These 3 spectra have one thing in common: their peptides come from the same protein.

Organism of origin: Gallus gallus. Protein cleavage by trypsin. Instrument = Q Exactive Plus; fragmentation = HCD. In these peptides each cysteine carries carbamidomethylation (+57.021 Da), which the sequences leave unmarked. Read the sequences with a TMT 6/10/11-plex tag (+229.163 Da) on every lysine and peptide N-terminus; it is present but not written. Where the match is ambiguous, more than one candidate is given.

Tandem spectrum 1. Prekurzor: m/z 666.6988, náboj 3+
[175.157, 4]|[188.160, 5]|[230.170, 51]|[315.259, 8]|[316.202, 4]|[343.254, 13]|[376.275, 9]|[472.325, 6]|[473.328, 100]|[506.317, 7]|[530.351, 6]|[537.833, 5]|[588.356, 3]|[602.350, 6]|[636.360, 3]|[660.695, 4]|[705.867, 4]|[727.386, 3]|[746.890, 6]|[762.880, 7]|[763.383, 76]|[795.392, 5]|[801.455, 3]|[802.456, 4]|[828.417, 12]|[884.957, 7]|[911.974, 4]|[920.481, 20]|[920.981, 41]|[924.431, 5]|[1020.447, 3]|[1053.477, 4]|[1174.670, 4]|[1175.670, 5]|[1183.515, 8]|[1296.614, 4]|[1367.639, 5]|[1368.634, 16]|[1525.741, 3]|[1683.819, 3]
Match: LYCEEEKDPK (prob. 0.99)
What each peak is:
376.275 → y1
473.328 → y2
588.356 → y3
537.833 → y5^2
602.350 → y6^2
746.890 → y8^2
828.417 → y9^2
343.254 → b1
506.317 → b2
795.392 → b4
924.431 → b5
1053.477 → b6
705.867 → b7^2
1525.741 → b8
763.383 → b8^2
315.259 → a1
660.695 → precursor-18^3
230.170 → tag ion

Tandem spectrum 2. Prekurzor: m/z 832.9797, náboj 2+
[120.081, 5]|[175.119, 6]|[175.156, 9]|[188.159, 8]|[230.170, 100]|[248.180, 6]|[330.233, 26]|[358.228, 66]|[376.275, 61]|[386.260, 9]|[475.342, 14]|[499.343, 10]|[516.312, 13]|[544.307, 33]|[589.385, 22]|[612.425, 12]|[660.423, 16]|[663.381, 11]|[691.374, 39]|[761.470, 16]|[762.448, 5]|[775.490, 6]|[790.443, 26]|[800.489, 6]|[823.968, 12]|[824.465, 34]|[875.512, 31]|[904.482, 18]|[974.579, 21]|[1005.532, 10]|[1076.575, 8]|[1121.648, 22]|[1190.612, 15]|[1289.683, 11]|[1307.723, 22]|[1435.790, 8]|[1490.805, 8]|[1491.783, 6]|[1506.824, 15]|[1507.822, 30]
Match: QWFVNTANVK (prob. 0.99)
What each peak is:
376.275 → y1
475.342 → y2
589.385 → y3
660.423 → y4
761.470 → y5
875.512 → y6
974.579 → y7
1121.648 → y8
1307.723 → y9
358.228 → b1
544.307 → b2
691.374 → b3
790.443 → b4
904.482 → b5
1005.532 → b6
1076.575 → b7
1190.612 → b8
1289.683 → b9
330.233 → a1
516.312 → a2
663.381 → a3
762.448 → a4
823.968 → precursor-18^2
824.465 → precursor-17^2
120.081 → immonium F
230.170 → tag ion

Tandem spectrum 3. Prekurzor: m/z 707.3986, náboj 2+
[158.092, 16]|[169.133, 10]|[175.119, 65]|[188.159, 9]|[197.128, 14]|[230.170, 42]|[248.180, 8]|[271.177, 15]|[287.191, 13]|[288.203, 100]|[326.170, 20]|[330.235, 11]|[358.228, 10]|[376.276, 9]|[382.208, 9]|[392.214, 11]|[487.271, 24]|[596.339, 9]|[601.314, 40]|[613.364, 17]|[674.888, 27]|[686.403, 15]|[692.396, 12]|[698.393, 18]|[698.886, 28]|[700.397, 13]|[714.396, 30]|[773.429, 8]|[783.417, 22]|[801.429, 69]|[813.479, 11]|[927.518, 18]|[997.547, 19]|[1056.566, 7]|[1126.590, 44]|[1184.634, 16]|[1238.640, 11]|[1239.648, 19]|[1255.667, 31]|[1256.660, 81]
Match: GAENLSPVEIR (prob. 0.99)
What each peak is:
175.119 → y1
288.203 → y2
613.364 → y5
700.397 → y6
813.479 → y7
927.518 → y8
1056.566 → y9
287.191 → b1
358.228 → b2
487.271 → b3
601.314 → b4
714.396 → b5
801.429 → b6
997.547 → b8
1126.590 → b9
158.092 → y1-17
271.177 → y2-17
596.339 → y5-17
783.417 → b6-18
330.235 → a2
686.403 → a5
773.429 → a6
698.393 → precursor-18^2
698.886 → precursor-17^2
169.133 → PV-28 internal
197.128 → PV internal
326.170 → PVE internal
230.170 → tag ion

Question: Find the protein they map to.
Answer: Isoleucine--tRNA ligase, mitochondrial (IARS2, Q5ZKA2).

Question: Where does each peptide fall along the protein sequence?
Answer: GAENLSPVEIR (156-166), QWFVNTANVK (465-474), LYCEEEKDPK (791-800).

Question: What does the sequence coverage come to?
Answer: Coverage: 31 of 1000 residues, 3%.